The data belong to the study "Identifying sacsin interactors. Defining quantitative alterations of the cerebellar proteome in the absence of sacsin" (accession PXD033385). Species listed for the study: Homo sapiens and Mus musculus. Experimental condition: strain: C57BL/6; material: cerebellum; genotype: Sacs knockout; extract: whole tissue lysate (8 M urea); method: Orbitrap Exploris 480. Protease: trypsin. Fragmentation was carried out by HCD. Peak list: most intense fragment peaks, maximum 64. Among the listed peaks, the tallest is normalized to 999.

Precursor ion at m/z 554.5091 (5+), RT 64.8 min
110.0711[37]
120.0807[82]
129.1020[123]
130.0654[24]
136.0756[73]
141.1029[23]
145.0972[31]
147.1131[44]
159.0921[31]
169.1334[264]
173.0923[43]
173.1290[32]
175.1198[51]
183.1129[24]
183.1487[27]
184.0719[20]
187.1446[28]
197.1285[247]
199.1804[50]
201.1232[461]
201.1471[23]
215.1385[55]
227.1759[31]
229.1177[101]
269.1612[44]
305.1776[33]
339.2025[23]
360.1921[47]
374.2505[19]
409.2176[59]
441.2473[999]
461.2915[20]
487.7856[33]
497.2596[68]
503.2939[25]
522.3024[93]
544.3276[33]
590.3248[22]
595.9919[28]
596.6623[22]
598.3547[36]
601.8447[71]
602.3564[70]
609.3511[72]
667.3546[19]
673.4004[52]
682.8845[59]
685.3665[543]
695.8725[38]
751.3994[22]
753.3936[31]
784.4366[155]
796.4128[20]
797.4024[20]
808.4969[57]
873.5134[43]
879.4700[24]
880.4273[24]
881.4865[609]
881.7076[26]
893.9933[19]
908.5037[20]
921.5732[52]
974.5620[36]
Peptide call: TAVKPTPIILTDQGMDLTSLAVEARK
Match confidence: 90%
Modifications: none
Elemental formula: C121H210N32O39S
Theoretical neutral mass: 2767.5154 Da
Mass error: -2.3 ppm
Matched intensity: 15%
Backbone bonds with an ion: 15 of 25
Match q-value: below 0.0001
Measured neutral mass: 2767.509 Da
Residues whose order the peaks leave open: T1-A2, V3-T6, P7-I8, L10-Q13, S19-L20, A24-R25
Interpreted peaks: 129.1020 -> y1-H2O, 145.0972 -> a2, 147.1131 -> y1, 173.0923 -> b2, 339.2025 -> b7-H2O++, 374.2505 -> y3, 461.2915 -> b9++, 487.7856 -> y9++, 503.2939 -> y4, 544.3276 -> y10++, 598.3547 -> b6, 601.8447 -> y11++, 602.3564 -> y5, 667.3546 -> y12++, 673.4004 -> y6, 695.8725 -> y13++, 808.4969 -> b8, 873.5134 -> y8, 921.5732 -> b9, 974.5620 -> y9
Looks chimeric with: DIPVYLFSR, 2+, precursor 555.30. Ions: 175.1198 -> y1, 229.1177 -> b2, 409.2176 -> y3, 522.3024 -> y4, 685.3665 -> y5, 784.4366 -> y6, 881.4865 -> y7